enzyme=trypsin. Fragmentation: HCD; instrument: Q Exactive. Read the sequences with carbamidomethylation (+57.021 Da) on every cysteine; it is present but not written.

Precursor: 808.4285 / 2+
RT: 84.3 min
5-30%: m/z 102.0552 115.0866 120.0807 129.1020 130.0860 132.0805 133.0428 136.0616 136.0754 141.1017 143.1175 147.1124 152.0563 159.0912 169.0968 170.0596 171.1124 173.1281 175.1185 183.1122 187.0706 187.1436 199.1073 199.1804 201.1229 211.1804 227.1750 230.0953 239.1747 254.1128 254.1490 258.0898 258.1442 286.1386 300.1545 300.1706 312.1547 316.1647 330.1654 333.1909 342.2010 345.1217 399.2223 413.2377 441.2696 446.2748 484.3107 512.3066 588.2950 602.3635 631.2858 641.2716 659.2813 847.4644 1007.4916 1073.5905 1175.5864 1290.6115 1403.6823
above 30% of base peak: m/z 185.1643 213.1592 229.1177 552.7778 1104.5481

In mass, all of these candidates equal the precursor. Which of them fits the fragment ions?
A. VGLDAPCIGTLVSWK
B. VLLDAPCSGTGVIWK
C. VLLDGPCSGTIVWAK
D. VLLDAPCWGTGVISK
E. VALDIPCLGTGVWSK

B

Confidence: 0.99
Assignments: 147.11 y1 +K | 333.19 y2 +W | 446.27 y3 +I | 602.36 y5 +GV | 847.46 y8 +SGT | 1007.49 y9 +C | 1104.55 y10 +P | 552.78 y10(2+) | 1175.59 y11 +A | 588.30 y11(2+) | 1290.61 y12 +D | 1403.68 y13 +L | 213.16 b2 +VL | 441.27 b4 +LD | 512.31 b5 +A | 129.10 y1-H2O | 130.09 y1-NH3 | 316.16 y2-NH3 | 185.16 a2 | 484.31 a5 | 141.10 AP-CO internal | 169.10 AP internal | 187.07 DA internal | 199.18 LL-CO internal | 201.12 LD-CO internal | 227.18 LL internal | 229.12 LD internal | 230.10 PC-CO internal | 258.09 PC internal | 258.14 TGV internal | 300.15 LDA internal | 300.17 IW internal | 342.20 LLD internal | 345.12 PCS internal | 413.24 LLDA internal | 133.04 imm(C(cam)) | 159.09 imm(W)